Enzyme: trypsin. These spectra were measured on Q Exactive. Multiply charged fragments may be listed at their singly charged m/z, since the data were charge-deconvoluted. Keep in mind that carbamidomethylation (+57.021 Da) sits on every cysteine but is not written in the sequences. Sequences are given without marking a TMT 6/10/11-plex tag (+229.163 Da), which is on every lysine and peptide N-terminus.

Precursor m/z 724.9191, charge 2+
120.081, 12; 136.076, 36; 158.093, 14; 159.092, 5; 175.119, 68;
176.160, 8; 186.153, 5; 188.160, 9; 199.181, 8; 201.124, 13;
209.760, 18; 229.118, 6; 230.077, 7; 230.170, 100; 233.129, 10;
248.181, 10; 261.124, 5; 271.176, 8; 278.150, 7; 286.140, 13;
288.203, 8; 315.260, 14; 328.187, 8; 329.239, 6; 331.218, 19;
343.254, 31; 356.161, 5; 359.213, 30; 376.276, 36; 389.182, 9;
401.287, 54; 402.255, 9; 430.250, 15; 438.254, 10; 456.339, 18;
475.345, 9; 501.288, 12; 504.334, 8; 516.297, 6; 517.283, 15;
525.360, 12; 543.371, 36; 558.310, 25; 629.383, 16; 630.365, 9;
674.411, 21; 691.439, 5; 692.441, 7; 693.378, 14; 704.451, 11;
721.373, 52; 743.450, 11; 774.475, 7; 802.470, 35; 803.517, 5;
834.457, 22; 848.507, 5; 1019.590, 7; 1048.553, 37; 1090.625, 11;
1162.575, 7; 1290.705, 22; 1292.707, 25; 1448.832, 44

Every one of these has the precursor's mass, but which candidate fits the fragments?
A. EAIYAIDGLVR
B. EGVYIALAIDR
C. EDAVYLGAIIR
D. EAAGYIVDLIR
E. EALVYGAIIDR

D, peptide EAAGYIVDLIR.

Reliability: 99%
Assigned peaks: 136.076 = imm Y, 158.093 = y1-NH3, 175.119 = y1, 230.170 = intact tag, 271.176 = y2-NH3, 288.203 = y2, 328.187 = internal IVD, 331.218 = a1, 359.213 = b1, 401.287 = y3, 402.255 = a2, 430.250 = b2, 501.288 = b3, 558.310 = b4, 693.378 = a5, 721.373 = b5, 834.457 = b6, 1019.590 = y9, 1048.553 = b8, 1090.625 = y10, 1448.832 = p